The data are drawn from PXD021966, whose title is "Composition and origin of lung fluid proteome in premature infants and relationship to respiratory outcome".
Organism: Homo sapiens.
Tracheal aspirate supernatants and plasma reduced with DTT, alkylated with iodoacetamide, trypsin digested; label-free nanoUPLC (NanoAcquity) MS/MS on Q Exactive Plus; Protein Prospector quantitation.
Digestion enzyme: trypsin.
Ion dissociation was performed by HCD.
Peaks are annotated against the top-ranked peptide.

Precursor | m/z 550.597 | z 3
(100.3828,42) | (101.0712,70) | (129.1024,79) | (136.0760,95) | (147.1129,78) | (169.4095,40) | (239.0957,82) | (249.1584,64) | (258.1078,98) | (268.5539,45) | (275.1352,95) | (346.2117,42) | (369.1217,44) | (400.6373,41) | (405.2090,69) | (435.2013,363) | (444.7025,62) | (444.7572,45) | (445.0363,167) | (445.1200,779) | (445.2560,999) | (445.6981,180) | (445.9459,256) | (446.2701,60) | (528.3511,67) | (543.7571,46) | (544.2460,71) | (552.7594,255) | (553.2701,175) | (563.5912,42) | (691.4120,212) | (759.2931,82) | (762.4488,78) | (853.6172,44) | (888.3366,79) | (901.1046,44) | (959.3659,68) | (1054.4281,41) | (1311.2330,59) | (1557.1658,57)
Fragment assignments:
y1	147.1129
y5	528.3511
y6	691.4120
y6^2	346.2117
y7	762.4488
b6	759.2931
b7	888.3366
b8	959.3659
y1-H2O	129.1024
y10-NH3^2	552.7594
a1	101.0712
imm. Y	136.0760
Likeliest peptide: QRDEDDEAYGKPVK
Certainty: 90%
Elemental formula: C69H108N20O27 | Matched intensity: 23% | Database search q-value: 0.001 | Organism: Homo sapiens